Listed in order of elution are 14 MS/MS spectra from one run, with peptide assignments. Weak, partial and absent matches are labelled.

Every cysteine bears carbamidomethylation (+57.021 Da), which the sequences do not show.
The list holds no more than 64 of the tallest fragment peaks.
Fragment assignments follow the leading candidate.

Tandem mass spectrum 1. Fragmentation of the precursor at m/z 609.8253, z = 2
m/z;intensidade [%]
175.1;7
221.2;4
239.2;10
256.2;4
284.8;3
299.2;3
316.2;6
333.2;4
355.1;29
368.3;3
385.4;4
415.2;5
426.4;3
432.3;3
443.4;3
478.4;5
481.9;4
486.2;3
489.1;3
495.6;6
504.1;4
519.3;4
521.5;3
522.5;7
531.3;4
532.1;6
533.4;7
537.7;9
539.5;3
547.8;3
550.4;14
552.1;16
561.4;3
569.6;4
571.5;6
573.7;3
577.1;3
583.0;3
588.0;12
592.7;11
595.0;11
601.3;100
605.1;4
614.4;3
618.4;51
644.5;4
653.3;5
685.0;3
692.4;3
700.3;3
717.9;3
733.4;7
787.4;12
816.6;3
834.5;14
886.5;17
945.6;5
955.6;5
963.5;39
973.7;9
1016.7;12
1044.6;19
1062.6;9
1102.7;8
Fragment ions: no ion series assigned
Leading candidate: not identified

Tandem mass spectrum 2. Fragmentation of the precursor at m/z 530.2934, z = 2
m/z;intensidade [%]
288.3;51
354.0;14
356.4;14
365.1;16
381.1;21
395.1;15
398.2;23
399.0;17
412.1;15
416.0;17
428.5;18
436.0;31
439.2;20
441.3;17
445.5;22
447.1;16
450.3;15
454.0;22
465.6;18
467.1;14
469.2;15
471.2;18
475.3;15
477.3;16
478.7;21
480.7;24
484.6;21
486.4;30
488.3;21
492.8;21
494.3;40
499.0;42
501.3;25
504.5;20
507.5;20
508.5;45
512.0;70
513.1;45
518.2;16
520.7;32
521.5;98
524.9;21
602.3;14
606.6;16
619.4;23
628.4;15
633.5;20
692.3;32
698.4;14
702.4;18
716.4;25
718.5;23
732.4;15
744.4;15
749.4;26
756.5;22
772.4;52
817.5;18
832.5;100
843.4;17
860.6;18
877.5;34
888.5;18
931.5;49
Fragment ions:
- 288.3: y_2
- 504.5: y_4
- 619.4: y_5
- 718.5: y_6
- 832.5: y_7
- 931.5: y_8
- 441.3: b_4
- 772.4: b_7
- 486.4: y_4-H2O
- 602.3: y_5-NH3
- 521.5: parent-H2O++
Leading candidate: KVNVDTDLR
Estimated confidence: very likely
Modified residues: none
Formula: C44H78N14O16
Mass error: +0.2 ppm
Residues whose order the peaks leave open: T6-D7, L8-R9

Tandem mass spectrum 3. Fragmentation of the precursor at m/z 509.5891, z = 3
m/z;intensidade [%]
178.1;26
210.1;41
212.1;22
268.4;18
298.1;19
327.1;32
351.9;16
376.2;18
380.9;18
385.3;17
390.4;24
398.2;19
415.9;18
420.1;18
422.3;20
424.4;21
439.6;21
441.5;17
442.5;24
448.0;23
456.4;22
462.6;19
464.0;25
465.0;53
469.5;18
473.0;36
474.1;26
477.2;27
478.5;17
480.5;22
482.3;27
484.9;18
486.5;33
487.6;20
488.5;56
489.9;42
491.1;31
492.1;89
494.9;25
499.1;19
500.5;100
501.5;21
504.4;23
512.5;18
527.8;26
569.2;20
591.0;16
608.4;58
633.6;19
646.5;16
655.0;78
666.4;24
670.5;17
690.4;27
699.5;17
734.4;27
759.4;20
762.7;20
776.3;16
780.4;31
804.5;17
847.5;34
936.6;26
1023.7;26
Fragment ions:
- 666.4: y_5
- 780.4: y_6
- 936.6: y_8
- 1023.7: y_9
- 512.5: y_9++
- 569.2: y_10++
- 655.0: y_12++
Leading candidate: AM[+15.9949]GDLSGVNYKVEK
Estimated confidence: toss-up

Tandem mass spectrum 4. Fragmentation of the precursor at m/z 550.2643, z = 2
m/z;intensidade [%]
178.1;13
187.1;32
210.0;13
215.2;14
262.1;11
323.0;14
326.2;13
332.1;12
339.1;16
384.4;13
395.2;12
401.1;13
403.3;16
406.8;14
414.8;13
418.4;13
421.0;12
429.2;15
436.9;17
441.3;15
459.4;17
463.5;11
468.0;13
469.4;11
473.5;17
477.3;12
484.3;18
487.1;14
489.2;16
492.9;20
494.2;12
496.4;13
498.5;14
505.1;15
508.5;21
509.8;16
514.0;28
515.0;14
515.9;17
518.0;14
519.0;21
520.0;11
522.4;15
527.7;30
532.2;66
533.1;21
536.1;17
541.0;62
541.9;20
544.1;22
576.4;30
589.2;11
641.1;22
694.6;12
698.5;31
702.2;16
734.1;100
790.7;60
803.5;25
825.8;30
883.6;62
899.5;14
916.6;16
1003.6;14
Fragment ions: no ion series assigned
Leading candidate: unknown

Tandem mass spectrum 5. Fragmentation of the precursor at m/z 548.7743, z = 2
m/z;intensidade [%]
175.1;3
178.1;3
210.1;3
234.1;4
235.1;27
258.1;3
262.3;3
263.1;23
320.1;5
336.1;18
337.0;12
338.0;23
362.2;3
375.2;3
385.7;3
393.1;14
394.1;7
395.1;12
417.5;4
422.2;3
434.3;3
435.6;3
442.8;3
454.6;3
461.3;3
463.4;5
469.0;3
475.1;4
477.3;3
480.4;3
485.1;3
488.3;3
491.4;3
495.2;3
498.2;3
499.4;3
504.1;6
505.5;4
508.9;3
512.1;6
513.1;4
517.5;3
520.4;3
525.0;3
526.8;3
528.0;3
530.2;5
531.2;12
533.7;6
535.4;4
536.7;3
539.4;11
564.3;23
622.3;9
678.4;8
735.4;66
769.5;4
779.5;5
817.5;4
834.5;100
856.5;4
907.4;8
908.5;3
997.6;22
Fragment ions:
- 175.1: y_1
- 564.3: y_4
- 678.4: y_5
- 735.4: y_6
- 834.5: y_7
- 997.6: y_8
- 263.1: b_2
- 362.2: b_3
- 817.5: y_7-NH3
- 235.1: a_2
Leading candidate: VYVGNPYER
Estimated confidence: very likely
Modified residues: none
Formula: C50H73N13O15
Mass error: -0.8 ppm
Residues whose order the peaks leave open: P6-E8

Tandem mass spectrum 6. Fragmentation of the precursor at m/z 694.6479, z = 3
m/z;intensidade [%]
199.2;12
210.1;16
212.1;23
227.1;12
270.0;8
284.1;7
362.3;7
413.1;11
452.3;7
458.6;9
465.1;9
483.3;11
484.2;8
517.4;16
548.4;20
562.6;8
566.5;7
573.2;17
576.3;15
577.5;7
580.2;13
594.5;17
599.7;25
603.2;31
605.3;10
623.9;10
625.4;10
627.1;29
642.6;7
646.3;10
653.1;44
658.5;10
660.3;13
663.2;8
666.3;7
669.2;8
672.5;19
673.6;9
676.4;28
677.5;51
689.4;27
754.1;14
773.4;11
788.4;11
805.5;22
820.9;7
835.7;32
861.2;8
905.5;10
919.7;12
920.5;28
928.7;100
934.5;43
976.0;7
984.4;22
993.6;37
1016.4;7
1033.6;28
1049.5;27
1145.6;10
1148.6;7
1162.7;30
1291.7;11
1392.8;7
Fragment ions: no ion series assigned
Leading candidate: not identified

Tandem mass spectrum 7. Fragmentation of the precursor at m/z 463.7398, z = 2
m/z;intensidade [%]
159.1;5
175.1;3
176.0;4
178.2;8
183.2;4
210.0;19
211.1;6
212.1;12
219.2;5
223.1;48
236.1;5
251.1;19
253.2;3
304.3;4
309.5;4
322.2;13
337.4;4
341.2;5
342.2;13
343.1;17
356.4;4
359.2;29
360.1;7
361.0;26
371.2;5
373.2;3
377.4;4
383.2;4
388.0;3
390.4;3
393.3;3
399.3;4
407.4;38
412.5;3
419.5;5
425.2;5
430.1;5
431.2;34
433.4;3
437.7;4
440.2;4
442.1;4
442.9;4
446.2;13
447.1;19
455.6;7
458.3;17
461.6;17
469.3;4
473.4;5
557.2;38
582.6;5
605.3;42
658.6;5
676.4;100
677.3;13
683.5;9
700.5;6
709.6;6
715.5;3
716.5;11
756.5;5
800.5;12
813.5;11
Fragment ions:
- 175.1: y_1
- 359.2: y_3
- 458.3: y_4
- 605.3: y_5
- 676.4: y_6
- 251.1: b_2
- 322.2: b_3
- 469.3: b_4
- 341.2: y_3-H2O
- 342.2: y_3-NH3
- 440.2: y_4-H2O
- 223.1: a_2
- 360.1: y_3 isotope
- 677.3: y_6 isotope
Leading candidate: SYAFVPSR
Estimated confidence: very likely
Modified residues: none
Formula: C43H63N11O12
Mass error: -0.8 ppm
Residues whose order the peaks leave open: S1-Y2, P6-S7

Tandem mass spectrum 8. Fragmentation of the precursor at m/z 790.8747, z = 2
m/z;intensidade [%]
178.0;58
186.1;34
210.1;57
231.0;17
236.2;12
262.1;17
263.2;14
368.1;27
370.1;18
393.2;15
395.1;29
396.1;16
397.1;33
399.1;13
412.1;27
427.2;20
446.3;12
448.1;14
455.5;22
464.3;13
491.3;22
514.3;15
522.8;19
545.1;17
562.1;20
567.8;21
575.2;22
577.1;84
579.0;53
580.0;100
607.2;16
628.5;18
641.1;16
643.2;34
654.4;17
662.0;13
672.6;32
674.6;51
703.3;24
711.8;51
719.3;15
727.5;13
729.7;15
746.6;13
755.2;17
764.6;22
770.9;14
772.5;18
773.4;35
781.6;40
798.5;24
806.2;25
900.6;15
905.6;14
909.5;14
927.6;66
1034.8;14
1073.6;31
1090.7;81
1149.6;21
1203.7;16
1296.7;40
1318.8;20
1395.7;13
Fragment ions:
- 263.2: y_2
- 491.3: y_4
- 654.4: y_5
- 1296.7: y_11
- 1395.7: y_12
- 186.1: b_2
- 628.5: b_6
- 798.5: b_8
- 927.6: b_9
- 1090.7: b_10
- 1203.7: b_11
- 1318.8: b_12
- 909.5: b_9-H2O
- 1073.6: b_10-NH3
- 781.6: parent-H2O++
Leading candidate: ANVSKQGIEYIDDE
Estimated confidence: very likely
Modified residues: none
Formula: C67H105N17O27
Mass error: -1.1 ppm
Residues whose order the peaks leave open: A1-N2, S4-Q6, G7-I8, D13-E14

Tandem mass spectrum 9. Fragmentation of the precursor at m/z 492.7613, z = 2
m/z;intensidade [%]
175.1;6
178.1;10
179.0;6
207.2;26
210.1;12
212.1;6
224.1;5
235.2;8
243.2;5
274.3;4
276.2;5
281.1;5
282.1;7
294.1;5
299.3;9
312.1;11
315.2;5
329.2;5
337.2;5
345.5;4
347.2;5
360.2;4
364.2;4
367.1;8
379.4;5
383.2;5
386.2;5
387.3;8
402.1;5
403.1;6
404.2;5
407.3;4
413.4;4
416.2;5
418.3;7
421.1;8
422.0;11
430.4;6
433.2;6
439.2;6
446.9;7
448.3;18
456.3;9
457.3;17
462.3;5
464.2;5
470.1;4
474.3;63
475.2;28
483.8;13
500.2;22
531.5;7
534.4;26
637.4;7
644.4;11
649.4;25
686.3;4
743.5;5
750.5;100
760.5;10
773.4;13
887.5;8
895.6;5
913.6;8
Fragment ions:
- 175.1: y_1
- 274.3: y_2
- 387.3: y_3
- 534.4: y_4
- 649.4: y_5
- 750.5: y_6
- 913.6: y_7
- 457.3: y_7++
- 235.2: b_2
- 895.6: y_7-H2O
- 448.3: y_7-H2O++
- 433.2: b_4-H2O
- 207.2: a_2
- 483.8: parent-H2O++
Leading candidate: AYTDFLVR
Estimated confidence: near certain
Modified residues: none
Formula: C46H69N11O13
Mass error: +0.4 ppm
Residues whose order the peaks leave open: none

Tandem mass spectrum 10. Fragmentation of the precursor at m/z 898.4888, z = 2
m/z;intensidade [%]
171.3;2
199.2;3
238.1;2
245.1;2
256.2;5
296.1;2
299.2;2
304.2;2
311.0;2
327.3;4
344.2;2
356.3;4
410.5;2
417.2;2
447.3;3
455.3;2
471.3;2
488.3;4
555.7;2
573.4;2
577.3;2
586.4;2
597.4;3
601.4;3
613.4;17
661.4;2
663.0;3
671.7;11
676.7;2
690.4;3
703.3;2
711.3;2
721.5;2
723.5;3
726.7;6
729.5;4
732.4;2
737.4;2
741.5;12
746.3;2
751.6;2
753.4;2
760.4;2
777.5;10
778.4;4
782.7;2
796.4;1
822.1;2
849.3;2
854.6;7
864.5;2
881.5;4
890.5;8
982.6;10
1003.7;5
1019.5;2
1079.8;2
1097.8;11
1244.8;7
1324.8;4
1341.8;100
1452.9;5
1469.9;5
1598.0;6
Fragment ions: no ion series assigned
Leading candidate: no confident match

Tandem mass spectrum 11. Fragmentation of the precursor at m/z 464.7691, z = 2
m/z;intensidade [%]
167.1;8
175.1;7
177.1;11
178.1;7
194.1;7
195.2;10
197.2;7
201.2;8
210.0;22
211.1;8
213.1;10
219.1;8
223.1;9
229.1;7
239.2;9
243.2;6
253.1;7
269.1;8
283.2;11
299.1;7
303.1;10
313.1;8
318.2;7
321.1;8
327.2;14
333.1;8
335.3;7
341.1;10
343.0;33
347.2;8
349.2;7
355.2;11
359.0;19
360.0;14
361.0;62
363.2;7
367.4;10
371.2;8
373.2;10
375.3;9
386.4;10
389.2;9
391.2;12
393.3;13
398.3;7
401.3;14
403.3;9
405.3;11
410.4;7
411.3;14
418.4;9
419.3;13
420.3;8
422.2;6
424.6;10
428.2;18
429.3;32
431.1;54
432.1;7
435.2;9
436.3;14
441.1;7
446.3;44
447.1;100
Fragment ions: no ion series assigned
Leading candidate: unidentified

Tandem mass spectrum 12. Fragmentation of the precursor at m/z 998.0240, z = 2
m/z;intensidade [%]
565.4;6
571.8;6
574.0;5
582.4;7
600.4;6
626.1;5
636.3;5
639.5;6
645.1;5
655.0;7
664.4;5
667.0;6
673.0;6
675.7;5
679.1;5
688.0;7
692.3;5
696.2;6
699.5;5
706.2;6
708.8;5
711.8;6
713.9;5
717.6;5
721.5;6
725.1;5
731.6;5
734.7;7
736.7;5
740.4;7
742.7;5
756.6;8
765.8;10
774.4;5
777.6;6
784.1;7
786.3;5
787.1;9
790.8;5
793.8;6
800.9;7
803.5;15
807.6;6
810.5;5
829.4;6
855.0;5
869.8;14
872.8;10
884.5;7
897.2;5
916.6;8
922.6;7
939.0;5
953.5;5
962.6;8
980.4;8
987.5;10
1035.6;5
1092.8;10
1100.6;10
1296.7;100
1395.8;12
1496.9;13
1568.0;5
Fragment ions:
- 803.5: y_7
- 916.6: y_8
- 987.5: y_9
- 1100.6: y_10
- 1296.7: y_12
- 1395.8: y_13
- 1496.9: y_14
- 1568.0: y_15
- 600.4: b_6
- 699.5: b_7
- 582.4: b_6-H2O
Leading candidate: LVTNATVPVIALPRDDDGE
Estimated confidence: near certain
Modified residues: none
Formula: C86H143N23O31
Mass error: +0.7 ppm
Residues whose order the peaks leave open: L1-N4, P8-V9, P13-E19

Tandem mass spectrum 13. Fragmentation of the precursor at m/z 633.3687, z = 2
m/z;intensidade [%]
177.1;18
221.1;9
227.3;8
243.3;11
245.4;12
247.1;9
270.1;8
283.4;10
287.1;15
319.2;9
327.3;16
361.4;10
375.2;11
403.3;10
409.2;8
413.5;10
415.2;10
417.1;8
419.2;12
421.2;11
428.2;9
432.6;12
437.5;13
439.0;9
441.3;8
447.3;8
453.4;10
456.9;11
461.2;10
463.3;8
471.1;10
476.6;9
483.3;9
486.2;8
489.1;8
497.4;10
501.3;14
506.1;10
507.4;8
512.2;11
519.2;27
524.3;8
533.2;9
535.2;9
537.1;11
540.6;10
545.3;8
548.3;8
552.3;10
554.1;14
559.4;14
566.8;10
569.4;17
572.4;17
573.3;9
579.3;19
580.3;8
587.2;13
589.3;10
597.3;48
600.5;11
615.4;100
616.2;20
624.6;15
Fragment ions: no ion series assigned
Leading candidate: unidentified

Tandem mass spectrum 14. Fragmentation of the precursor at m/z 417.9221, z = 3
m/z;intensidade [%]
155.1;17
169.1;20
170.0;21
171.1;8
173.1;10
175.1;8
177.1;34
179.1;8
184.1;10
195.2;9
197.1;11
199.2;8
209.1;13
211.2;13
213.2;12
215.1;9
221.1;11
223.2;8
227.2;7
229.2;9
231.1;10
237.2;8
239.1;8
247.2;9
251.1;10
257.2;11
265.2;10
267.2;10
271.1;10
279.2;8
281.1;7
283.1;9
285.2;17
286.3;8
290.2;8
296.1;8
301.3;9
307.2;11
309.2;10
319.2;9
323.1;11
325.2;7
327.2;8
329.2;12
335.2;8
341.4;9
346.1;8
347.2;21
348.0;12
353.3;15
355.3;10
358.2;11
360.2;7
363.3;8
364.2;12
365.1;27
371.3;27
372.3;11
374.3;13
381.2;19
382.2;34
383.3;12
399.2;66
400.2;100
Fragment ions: no ion series assigned
Leading candidate: no reliable match

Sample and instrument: Sample conditions: run type: fraction series; organism: Candidatus Nanohaloarchaeum antarcticus with Halorubrum lacusprofundi (enrichment co-culture); material: cells (whole cell protein extract); extract: SDS-PAGE gel slice, in-gel trypsin digest; fraction: gel slice above 315 kDa. The peptides come from proteins digested with trypsin. Acquisition instrument: Orbitrap Fusion Lumos. MS2 resolution: low (0.5 m/z tolerance).